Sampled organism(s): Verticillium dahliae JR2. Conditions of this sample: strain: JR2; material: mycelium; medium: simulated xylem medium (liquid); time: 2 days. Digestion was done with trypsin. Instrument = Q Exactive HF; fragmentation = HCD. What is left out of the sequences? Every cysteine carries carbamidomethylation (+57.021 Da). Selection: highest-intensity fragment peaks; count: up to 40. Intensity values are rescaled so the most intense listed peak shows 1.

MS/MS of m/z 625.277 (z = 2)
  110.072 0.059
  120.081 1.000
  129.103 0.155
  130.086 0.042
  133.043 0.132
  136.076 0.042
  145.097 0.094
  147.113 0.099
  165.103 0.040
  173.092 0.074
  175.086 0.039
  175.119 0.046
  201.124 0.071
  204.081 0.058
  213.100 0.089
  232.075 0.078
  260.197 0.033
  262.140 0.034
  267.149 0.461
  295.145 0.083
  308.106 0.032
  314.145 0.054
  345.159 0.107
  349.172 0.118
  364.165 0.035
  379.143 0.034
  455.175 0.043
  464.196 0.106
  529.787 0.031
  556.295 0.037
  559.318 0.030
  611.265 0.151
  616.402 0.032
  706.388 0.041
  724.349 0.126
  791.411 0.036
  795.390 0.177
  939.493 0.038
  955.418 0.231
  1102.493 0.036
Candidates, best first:
#1 FFCALFDSDK | highly likely
PTMs: only the fixed ones; Chemical formula: C58H80N12O17S; Calculated mass: 1248.5485 Da; Bond coverage: 9 of 9; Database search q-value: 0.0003; Source protein: Phosphoglucomutase (BJF96_g7742, A0A2J8FEV0); Taxon: Verticillium dahliae; Neutral mass: 1248.539 Da; Order taken from the database: none
Fragment ions:
y1	147.11
y2	262.14
y3	349.17
y4	464.20
y5	611.27
y6	724.35
y7	795.39
y8	955.42
y9	1102.49
b2	295.15
b3	455.18
y1-H2O	129.10
y1-NH3	130.09
a2	267.15
internal CA-CO	204.08
internal CA	232.08
internal FC	308.11
internal CAL	345.16
internal FCA	379.14
immonium F	120.08
immonium C(cam)	133.04